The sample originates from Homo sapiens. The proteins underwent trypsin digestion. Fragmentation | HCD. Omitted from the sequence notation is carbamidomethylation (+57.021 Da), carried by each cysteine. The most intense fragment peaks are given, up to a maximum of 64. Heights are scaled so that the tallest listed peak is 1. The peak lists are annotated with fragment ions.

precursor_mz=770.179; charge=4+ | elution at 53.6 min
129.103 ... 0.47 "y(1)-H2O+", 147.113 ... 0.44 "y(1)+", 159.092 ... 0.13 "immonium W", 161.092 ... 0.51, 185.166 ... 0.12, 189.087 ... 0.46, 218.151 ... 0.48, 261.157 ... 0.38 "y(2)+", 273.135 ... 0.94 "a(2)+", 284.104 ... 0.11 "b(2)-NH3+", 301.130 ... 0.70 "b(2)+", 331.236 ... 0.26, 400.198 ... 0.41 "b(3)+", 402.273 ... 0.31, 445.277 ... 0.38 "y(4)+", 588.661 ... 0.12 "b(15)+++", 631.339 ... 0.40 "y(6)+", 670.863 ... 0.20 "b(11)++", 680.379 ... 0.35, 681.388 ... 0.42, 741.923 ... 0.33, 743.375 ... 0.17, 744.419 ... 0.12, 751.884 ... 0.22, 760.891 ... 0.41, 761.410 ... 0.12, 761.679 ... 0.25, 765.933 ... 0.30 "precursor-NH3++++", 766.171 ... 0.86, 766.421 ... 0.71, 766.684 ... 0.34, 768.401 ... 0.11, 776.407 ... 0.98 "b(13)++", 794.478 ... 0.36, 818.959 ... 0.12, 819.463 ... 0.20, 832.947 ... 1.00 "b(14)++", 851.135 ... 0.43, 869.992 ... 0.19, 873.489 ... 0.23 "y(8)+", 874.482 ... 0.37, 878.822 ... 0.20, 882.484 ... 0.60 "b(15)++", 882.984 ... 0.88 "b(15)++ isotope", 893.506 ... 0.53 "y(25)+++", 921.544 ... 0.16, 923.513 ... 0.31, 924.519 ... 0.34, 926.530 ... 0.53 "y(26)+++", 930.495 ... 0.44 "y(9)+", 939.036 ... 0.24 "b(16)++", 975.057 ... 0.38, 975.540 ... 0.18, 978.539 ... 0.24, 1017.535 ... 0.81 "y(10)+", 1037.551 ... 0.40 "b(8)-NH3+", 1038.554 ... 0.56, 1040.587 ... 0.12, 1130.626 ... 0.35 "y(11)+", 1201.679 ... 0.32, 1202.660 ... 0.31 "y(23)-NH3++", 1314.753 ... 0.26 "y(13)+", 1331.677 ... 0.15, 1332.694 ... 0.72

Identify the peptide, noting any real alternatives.
NWVKELQRQASPNIVIALSGNKADLANK
Certainty: 99%
Other candidates: none

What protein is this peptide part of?
Ras-related protein Rab-5A (RAB5A, P20339), residues 113 to 140.

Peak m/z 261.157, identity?
m/z 261.157 is labelled y(2)+, which refers to the last 2 residues (NK), charge 1+.

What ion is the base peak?
The signal at m/z 832.947 corresponds to b(14)++, namely the first 14 residues (NWVKELQRQASPNI), charge 2+.

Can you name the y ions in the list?
y1, y2, y4, y6, y8, y9, y10, y11, y13, y25 and y26.